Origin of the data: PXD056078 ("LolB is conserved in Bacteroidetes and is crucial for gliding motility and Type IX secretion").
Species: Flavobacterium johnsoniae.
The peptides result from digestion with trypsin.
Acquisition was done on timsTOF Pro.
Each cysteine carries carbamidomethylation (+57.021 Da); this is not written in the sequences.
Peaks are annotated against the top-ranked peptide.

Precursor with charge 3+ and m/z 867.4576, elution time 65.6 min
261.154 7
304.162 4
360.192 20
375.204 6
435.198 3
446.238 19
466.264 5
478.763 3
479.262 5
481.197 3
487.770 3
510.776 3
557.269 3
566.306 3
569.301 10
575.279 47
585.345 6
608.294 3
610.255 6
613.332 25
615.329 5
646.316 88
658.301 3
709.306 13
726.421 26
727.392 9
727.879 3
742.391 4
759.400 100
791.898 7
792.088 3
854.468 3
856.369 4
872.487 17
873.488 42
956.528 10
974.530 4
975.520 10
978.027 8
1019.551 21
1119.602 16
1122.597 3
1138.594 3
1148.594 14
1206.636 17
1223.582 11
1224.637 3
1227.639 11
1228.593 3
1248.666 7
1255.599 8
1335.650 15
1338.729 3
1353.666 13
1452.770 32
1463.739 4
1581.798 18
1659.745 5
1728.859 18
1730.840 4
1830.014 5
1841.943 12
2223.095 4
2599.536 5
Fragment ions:
304.162: y(2)
360.192: b(3)
375.204: y(3)
446.238: y(4)
481.197: internal-TYSE
557.269: y(5)-H2O
575.279: y(5)
613.332: b(6)
615.329: y(11)-H2O^2
646.316: y(6)
726.421: b(7)
759.400: y(7)
854.468: y(8)-H2O
872.487: y(8)
873.488: b(8)
956.528: b(9)-H2O
974.530: b(9)
1019.551: y(9)
1119.602: b(10)-H2O
1148.594: y(10)
1206.636: b(11)-H2O
1224.637: b(11)
1335.650: b(12)-H2O
1353.666: b(12)
1463.739: y(13)
1581.798: b(14)
1728.859: b(15)
1841.943: b(16)
Best hit: PVYPGVLFTYSEVEFLLAEAAER
Estimated confidence: probable, 90%
PTMs: none
Calculated mass: 2599.3210 Da
Explained intensity: 72%
Backbone bonds with an ion: 17 of 22
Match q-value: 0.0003
From protein: RagB/SusD domain protein (Fjoh_0404, A5FMX2)
Position in protein: 335-357
Precursor neutral mass: 2599.351 Da